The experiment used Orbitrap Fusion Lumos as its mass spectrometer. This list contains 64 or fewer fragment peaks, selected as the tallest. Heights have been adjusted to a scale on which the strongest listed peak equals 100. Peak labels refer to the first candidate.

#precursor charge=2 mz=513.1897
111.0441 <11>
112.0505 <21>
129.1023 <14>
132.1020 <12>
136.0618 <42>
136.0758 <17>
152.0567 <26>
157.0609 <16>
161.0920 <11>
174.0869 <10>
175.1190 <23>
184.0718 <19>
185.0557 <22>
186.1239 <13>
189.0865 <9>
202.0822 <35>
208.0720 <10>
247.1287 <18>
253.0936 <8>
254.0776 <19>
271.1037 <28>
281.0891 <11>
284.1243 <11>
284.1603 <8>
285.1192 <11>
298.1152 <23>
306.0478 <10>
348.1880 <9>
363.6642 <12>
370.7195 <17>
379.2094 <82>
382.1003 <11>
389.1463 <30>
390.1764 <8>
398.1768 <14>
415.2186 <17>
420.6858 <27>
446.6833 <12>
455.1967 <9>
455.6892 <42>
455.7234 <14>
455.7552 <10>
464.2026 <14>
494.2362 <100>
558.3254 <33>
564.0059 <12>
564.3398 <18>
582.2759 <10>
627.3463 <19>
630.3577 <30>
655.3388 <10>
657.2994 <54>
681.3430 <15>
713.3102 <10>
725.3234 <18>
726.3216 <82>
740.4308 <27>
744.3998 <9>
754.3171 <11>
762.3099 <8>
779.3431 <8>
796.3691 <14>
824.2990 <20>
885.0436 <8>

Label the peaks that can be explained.
immonium Y 136.08
a2 174.09
y1 175.12
b2-18 184.07
b2-17 185.06
b2 202.08
b3-98 271.10
y6-98^2 363.66
y3 379.21
y7-98^2 420.69
prec-98^2 464.20
y4 494.24
y5 657.30
y6-98 726.32
y6 824.30

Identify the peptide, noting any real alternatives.
SNS(+79.97)YDGFR
Match confidence: 99%
Next best: none

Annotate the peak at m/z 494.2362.
mz=494.2362; ion=y4; description=the last 4 residues (DGFR), charge 1+

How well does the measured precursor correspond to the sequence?
The error is -0.3 ppm relative to the theoretical m/z of 513.1898.

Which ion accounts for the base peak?
m/z 494.2362 is due to y4, that is, the last 4 residues (DGFR), charge 1+.